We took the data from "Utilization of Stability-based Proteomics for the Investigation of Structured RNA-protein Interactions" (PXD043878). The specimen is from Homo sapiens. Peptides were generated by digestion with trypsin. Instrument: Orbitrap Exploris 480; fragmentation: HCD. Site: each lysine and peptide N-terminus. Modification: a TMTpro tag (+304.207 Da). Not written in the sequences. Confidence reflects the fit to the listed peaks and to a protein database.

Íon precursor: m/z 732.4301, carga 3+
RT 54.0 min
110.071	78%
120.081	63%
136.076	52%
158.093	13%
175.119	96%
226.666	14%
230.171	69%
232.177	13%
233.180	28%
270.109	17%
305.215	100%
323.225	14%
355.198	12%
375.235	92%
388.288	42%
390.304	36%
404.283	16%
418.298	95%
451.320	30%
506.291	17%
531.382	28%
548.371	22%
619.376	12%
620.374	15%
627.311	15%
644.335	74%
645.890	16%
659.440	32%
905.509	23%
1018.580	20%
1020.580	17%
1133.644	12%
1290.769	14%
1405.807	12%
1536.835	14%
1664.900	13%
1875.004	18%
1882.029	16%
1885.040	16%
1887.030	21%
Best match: LLQMDLTKPGDISR
How sure: high
Modified residues: only the fixed ones; Monoisotopic mass: 2194.2641 Da; Precursor mass error: +2.0 ppm; Cleavages seen: 8 of 13; From protein: 11-beta-hydroxysteroid dehydrogenase type 2 (HSD11B2, P80365); Residues: 134-147; Organism: Homo sapiens; Precursor neutral mass: 2194.268 Da; Order not shown by the fragments: L6-K8, P9-D11, I12-S13
Fragment assignments:
110.071	78% ?
120.081	63% ?
136.076	52% ?
158.093	13% y1-17
175.119	96% y1
226.666	14% ?
230.171	69% ?
232.177	13% ?
233.180	28% ?
270.109	17% internal PGD
305.215	100% tag ion
323.225	14% ?
355.198	12% ?
375.235	92% y3
388.288	42% ?
390.304	36% a1
404.283	16% ?
418.298	95% b1
451.320	30% ?
506.291	17% ?
531.382	28% b2
548.371	22% ?
619.376	12% ?
620.374	15% ?
627.311	15% y6-17
644.335	74% y6
645.890	16% y9^2+
659.440	32% b3
905.509	23% b5
1018.580	20% ?
1020.580	17% ?
1133.644	12% ?
1290.769	14% y9
1405.807	12% y10
1536.835	14% y11
1664.900	13% y12
1875.004	18% ?
1882.029	16% ?
1885.040	16% ?
1887.030	21% ?